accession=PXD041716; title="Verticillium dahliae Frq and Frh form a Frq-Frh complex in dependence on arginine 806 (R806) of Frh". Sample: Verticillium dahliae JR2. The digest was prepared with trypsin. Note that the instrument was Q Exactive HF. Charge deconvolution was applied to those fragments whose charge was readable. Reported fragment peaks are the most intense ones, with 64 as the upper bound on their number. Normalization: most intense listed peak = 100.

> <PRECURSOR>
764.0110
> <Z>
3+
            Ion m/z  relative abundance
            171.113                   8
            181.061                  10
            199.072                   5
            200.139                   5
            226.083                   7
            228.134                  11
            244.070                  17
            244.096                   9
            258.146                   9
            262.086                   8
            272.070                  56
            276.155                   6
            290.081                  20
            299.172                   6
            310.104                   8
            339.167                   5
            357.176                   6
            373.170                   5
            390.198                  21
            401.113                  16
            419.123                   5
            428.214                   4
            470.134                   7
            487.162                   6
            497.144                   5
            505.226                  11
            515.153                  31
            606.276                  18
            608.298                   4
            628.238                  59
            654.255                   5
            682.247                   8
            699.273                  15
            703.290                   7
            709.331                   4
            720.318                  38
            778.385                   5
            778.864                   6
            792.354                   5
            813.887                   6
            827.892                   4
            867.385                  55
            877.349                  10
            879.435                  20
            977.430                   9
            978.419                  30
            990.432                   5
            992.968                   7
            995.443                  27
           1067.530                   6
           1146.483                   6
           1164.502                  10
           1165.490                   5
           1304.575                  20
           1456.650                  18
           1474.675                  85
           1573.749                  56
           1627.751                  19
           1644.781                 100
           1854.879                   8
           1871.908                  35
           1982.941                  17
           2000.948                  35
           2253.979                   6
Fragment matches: none
Assignment: unknown